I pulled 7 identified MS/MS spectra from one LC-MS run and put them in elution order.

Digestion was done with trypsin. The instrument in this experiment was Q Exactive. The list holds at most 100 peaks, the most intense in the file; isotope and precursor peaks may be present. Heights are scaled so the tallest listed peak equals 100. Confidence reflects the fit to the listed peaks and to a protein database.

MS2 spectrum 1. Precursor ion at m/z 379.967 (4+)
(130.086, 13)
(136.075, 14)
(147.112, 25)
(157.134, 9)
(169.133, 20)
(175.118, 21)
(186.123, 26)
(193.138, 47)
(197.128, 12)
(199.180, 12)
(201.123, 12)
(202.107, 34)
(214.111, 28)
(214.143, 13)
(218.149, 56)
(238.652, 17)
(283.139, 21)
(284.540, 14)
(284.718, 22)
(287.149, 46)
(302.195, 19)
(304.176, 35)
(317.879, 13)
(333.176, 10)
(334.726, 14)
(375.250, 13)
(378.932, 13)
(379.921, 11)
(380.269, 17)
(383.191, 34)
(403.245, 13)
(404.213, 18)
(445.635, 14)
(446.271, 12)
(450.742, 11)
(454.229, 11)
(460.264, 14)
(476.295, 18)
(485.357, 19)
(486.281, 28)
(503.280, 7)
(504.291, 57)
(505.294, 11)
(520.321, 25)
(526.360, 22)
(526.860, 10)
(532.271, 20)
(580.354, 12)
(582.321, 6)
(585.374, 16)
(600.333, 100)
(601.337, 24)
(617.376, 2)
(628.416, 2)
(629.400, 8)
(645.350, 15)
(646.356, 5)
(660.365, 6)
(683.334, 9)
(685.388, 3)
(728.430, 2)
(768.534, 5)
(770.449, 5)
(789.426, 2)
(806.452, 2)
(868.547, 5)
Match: FRVTLDGKPVADAK (99%)
Mods: none
Explained intensity: 52%
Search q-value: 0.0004
Labelled peaks: 130.086 = y1-NH3, 147.112 = y1, 169.133 = int(PV-CO), 186.123 = int(GK), 197.128 = int(PV), 201.123 = y2-NH3, 218.149 = y2, 287.149 = b2-NH3, 304.176 = b2, 333.176 = y3, 375.250 = a3, 383.191 = int(PVAD), 403.245 = b3, 404.213 = y4, 450.742 = y9++, 454.229 = int(PVADA), 476.295 = a4, 486.281 = b4-H2O, 503.280 = y5, 504.291 = b4, 505.294 = b4 iso1, 582.321 = y6-H2O, 600.333 = y6, 601.337 = y6 iso1, 617.376 = b5, 685.388 = y13++, 728.430 = y7, 789.426 = b7

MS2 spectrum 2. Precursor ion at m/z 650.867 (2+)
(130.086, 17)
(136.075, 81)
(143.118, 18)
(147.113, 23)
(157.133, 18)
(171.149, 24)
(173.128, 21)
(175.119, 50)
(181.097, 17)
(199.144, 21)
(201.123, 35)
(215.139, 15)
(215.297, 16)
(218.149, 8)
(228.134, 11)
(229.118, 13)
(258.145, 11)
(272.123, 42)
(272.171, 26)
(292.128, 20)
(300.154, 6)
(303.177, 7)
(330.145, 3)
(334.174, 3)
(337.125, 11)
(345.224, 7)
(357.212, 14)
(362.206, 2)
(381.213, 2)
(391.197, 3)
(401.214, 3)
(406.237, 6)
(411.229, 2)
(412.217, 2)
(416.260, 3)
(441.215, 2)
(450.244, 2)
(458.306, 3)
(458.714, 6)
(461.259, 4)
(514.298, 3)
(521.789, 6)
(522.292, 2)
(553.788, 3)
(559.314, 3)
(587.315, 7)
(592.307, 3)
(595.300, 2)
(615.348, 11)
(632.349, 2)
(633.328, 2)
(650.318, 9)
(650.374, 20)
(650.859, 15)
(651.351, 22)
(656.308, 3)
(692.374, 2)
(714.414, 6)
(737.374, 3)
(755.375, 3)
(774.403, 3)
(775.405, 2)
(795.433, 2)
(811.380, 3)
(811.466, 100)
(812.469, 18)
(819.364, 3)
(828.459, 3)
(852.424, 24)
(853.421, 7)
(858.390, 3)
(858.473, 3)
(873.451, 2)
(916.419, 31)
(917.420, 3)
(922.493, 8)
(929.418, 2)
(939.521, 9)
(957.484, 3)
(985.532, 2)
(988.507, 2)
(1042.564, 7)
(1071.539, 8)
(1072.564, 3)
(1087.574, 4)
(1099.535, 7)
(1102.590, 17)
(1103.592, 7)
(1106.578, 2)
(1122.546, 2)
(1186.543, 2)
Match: VVYQPVTIEPR (99%)
Mods: none
Explained intensity: 50%
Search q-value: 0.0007
Labelled peaks: 136.075 = Y immonium, 171.149 = a2, 173.128 = int(VT-CO), 175.119 = y1, 199.144 = b2, 201.123 = int(VT), 215.139 = int(TI), 272.171 = y2, 292.128 = int(YQ), 362.206 = b3, 391.197 = int(VYQ), 401.214 = y3, 406.237 = y7++, 461.259 = y8-H2O++, 514.298 = y4, 587.315 = b5, 615.348 = y5, 714.414 = y6, 811.466 = y7, 812.469 = y7 iso1, 922.493 = y8-NH3, 939.521 = y8, 1102.590 = y9, 1103.592 = y9 iso1

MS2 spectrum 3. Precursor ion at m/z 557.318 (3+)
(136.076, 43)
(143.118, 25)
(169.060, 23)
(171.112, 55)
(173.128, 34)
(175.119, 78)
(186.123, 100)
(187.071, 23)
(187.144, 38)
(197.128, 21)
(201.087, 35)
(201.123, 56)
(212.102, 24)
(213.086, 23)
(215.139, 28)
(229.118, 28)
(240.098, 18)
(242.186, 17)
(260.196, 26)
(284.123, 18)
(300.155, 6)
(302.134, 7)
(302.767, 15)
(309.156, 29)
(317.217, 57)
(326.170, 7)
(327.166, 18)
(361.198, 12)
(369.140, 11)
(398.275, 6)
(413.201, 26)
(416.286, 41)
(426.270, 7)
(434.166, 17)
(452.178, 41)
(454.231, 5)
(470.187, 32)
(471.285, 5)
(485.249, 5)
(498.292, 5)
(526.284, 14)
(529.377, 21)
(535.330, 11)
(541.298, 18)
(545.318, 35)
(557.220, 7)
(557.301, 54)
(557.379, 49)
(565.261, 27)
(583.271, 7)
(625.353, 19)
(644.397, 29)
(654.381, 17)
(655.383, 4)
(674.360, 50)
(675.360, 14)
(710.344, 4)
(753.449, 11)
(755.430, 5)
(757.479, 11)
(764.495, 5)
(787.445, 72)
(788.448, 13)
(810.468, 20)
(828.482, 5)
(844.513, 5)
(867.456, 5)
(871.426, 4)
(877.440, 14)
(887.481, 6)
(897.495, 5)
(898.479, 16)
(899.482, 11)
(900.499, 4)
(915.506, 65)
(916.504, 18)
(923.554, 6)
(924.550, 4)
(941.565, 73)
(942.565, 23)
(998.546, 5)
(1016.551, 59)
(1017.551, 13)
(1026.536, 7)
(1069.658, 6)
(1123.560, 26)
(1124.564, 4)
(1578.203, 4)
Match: EGAETLKPSLDLVGKI (99%)
Mods: none
Explained intensity: 29%
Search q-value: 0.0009
Labelled peaks: 169.060 = b2-H2O, 187.071 = b2, 240.098 = b3-H2O, 242.186 = y2-H2O, 260.196 = y2, 284.123 = int(AET-H2O), 302.134 = int(AET), 317.217 = y3, 369.140 = b4-H2O, 398.275 = y4-H2O, 413.201 = int(PSLD), 416.286 = y4, 426.270 = int(LKPS), 470.187 = b5-H2O, 471.285 = y9++, 526.284 = int(PSLDL), 535.330 = y10++, 583.271 = b6-H2O, 625.353 = int(PSLDLV), 644.397 = y6, 757.479 = y7, 844.513 = y8, 923.554 = y9-H2O, 924.550 = y9-H2O iso1, 941.565 = y9, 942.565 = y9 iso1, 998.546 = a10, 1026.536 = b10, 1069.658 = y10, 1123.560 = b11-H2O, 1124.564 = b11-H2O iso1

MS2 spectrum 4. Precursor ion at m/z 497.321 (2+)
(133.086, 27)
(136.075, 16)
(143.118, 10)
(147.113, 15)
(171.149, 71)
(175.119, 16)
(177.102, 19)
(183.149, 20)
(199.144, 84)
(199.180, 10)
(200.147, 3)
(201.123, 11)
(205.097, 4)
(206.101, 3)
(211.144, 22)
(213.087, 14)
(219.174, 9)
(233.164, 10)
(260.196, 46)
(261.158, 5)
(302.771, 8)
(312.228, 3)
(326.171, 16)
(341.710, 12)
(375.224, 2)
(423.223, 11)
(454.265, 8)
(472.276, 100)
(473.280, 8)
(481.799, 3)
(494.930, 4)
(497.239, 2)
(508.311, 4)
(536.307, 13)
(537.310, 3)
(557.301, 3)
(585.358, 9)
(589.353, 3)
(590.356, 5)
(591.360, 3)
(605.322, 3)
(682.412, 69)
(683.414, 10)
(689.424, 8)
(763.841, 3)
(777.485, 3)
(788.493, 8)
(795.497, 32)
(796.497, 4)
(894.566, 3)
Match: VVLPLPDLK (99%)
Mods: none
Explained intensity: 75%
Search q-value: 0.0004
Labelled peaks: 147.113 = y1, 171.149 = a2, 183.149 = int(LP-CO), 199.144 = b2, 200.147 = b2 iso1, 211.144 = int(LP), 213.087 = int(PD), 260.196 = y2, 312.228 = b3, 326.171 = int(LPD), 341.710 = y6++, 375.224 = y3, 423.223 = int(PLPD), 454.265 = y4-H2O, 472.276 = y4, 473.280 = y4 iso1, 536.307 = int(PLPDL), 537.310 = int(PLPDL) iso1, 585.358 = y5, 682.412 = y6, 683.414 = y6 iso1, 777.485 = y7-H2O, 795.497 = y7, 796.497 = y7 iso1, 894.566 = y8

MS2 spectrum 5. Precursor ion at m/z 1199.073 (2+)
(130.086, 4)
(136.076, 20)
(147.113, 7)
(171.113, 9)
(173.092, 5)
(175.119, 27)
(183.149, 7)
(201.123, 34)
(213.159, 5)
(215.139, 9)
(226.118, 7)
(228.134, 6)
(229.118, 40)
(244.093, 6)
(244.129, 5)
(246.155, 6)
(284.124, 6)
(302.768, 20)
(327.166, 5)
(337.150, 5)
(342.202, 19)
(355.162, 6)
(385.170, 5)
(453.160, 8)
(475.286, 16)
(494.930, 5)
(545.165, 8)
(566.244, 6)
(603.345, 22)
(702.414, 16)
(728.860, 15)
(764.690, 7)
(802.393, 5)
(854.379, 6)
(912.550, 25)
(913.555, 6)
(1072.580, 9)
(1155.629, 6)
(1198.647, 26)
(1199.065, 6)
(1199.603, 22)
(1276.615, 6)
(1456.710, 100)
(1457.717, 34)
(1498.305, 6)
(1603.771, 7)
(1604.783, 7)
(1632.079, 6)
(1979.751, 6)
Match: DLLSSYDFPGDDC[Carbamidomethyl]PIVQGSALK (90%)
Mods: carbamidomethylation on C13
Explained intensity: 65%
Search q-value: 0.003
Labelled peaks: 130.086 = y1-NH3, 136.076 = Y immonium, 147.113 = y1, 201.123 = a2, 213.159 = int(IV), 228.134 = int(VQ), 229.118 = b2, 342.202 = b3, 453.160 = int(SSYD), 475.286 = y5, 545.165 = int(PGDDC[Carbamidomethyl]), 603.345 = y6, 702.414 = y7, 728.860 = y14++, 802.393 = y15++, 912.550 = y9, 913.555 = y9 iso1, 1072.580 = y10, 1199.065 = precursor++, 1456.710 = y14, 1457.717 = y14 iso1, 1603.771 = y15, 1604.783 = y15 iso1

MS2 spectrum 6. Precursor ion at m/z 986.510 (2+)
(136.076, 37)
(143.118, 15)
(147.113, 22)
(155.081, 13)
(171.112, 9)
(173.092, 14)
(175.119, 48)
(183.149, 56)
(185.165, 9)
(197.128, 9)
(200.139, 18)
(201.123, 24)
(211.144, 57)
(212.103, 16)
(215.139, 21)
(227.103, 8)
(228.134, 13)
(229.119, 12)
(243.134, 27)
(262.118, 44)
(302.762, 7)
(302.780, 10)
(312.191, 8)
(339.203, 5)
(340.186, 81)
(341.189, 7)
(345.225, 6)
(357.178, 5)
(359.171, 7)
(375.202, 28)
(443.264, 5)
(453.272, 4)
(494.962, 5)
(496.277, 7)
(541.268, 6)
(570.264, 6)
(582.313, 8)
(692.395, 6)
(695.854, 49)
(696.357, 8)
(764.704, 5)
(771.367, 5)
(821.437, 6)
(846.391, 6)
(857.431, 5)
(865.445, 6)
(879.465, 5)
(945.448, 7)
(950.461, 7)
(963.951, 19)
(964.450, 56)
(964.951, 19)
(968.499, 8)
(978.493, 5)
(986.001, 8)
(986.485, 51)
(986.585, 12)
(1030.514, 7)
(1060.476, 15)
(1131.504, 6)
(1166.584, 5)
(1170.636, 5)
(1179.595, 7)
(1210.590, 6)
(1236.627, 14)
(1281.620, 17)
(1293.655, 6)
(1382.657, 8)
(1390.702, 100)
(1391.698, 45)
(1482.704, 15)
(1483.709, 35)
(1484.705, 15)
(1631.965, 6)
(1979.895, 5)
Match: LEPLEPGGPNFEFVDAIK (99%)
Mods: none
Explained intensity: 36%
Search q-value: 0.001
Labelled peaks: 147.113 = y1, 212.103 = int(PGG), 215.139 = a2, 243.134 = b2, 312.191 = a3, 340.186 = b3, 341.189 = b3 iso1, 359.171 = int(PNF), 453.272 = b4, 570.264 = int(PGGPNF), 582.313 = b5, 692.395 = y6, 695.854 = y13++, 696.357 = y13++ iso1, 821.437 = y7, 865.445 = y16++, 968.499 = y8, 1179.595 = y10, 1236.627 = y11, 1293.655 = y12, 1390.702 = y13, 1391.698 = y13 iso1

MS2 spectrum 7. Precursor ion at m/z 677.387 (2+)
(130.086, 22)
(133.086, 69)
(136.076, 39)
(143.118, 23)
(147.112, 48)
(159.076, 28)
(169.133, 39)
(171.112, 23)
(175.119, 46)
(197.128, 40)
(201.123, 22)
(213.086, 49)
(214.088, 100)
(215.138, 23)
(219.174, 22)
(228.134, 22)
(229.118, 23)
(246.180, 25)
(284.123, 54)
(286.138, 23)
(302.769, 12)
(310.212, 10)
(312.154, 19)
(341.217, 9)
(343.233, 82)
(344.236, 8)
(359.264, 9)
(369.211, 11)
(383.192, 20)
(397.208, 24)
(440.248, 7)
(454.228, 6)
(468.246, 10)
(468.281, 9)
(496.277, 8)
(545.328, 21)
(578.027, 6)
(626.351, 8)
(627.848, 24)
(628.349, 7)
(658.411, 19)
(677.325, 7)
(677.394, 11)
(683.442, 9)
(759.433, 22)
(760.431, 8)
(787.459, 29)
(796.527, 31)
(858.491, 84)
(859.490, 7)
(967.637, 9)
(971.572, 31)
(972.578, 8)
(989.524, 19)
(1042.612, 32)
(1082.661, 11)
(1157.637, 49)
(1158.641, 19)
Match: VPDALAELGELVK (99%)
Mods: none
Explained intensity: 45%
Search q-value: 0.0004
Labelled peaks: 130.086 = y1-NH3, 147.112 = y1, 169.133 = a2, 197.128 = b2, 246.180 = y2, 284.123 = int(PDA), 312.154 = b3, 359.264 = y3, 383.192 = b4, 397.208 = int(PDAL), 468.246 = int(PDALA), 468.281 = a5, 496.277 = b5, 545.328 = y5, 627.848 = y12++, 628.349 = y12++ iso1, 658.411 = y6, 787.459 = y7, 858.491 = y8, 859.490 = y8 iso1, 971.572 = y9, 972.578 = y9 iso1, 1042.612 = y10, 1157.637 = y11, 1158.641 = y11 iso1